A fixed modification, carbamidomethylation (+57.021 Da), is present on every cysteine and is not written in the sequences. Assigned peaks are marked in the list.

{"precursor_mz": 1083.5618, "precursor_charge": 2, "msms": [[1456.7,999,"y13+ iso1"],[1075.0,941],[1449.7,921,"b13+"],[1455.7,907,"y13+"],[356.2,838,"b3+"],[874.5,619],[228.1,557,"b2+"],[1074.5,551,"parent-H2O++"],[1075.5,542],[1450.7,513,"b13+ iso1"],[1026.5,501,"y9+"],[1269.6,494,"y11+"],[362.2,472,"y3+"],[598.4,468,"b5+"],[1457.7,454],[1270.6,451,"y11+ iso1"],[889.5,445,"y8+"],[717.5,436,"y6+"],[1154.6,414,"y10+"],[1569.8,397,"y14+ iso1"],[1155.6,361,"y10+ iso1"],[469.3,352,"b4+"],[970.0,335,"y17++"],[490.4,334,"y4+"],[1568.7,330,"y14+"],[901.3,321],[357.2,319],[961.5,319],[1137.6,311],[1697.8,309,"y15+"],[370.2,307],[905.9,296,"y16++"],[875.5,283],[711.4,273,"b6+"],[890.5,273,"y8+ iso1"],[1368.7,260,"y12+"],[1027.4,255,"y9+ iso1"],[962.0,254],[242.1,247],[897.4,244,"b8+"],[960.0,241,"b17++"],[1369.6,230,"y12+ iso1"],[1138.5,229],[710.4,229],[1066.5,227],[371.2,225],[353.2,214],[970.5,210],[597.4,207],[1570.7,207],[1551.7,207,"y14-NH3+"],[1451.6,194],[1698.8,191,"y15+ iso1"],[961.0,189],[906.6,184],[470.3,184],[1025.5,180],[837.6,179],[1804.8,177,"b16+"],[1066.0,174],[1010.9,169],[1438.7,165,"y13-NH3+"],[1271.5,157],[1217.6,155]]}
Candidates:
- VQQLQ(deam)ISVDQHGDNLKNTK (confidence 65%)
- VQQLQISVDQ(deam)HGDNLKNTK (confidence 25%)

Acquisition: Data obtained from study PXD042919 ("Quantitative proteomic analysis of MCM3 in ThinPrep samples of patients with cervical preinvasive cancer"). The specimen is from Homo sapiens. Pilot clinical proteomics study testing whether proteins measured in residual ThinPrep cervical cytology samples (notably MCM3 and EVPL) can discriminate women with no lesion (NILM), ASC-US and low-grade lesion or worse (≥LSIL). These runs are the label-free DDA shotgun analyses of individual patient ThinPrep samples, measured in monthly batches on two Orbitrap instruments; targeted PRM was used for quantification. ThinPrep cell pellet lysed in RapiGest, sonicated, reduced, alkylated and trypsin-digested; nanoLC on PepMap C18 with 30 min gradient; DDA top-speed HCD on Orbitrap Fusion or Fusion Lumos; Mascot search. Sample conditions: material: cervical cytology cells (ThinPrep liquid-based sample); method: Orbitrap Fusion, DDA. The digesting enzyme was trypsin. Fragment tolerance: 0.5 m/z.